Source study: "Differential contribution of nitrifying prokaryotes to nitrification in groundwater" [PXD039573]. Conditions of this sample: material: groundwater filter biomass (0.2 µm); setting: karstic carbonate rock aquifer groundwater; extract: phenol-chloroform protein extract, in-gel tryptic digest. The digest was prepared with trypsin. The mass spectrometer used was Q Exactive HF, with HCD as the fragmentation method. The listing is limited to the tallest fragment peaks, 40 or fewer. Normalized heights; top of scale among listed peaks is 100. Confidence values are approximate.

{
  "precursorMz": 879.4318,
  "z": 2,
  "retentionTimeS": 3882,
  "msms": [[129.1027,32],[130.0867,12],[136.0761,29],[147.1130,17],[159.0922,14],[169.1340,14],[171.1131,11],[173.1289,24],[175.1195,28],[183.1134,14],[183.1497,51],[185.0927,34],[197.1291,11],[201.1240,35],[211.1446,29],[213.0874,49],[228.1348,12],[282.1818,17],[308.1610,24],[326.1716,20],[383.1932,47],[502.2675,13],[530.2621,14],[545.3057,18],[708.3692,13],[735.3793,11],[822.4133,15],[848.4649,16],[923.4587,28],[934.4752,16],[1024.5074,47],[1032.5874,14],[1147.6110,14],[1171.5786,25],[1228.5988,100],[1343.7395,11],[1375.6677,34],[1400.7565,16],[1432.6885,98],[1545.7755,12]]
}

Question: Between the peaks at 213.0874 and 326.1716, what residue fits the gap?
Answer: Gap 113.0842: leucine or isoleucine (L/I), residue mass 113.0841.

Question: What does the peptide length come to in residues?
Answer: Peptide length = 16 residues.

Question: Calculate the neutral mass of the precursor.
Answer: The calculation (m/z − 1.00728) × 2 returns 1756.849 Da.

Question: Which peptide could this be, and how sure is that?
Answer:
#1 DPIGFGFTTNYGEIAR, confident

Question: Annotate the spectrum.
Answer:
y(11)+	1228.5988
y(13)+	1432.6885
int PI-CO	183.1497
b(2)+	213.0874
b(4)+	383.1932
y(9)+	1024.5074
y(12)+	1375.6677
a(2)+	185.0927
imm. Y	136.0761
int PI	211.1446
y(8)+	923.4587
y(1)+	175.1195
y(10)+	1171.5786
b(3)-H2O+	308.1610
b(3)+	326.1716
y(5)+	545.3057
y(7)+	822.4133
b(5)+	530.2621
a(5)+	502.2675
y(6)+	708.3692
y(14)+	1545.7755
int IG	171.1131

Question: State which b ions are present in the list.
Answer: b2, b3, b4 and b5.

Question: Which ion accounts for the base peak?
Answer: m/z 1228.5988: y(11)+, the last 11 residues (GFTTNYGEIAR), charge 1+.

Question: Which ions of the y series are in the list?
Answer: y1, y5, y6, y7, y8, y9, y10, y11, y12, y13 and y14.

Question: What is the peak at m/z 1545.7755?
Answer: m/z 1545.7755 = y(14)+; the last 14 residues (IGFGFTTNYGEIAR), charge 1+.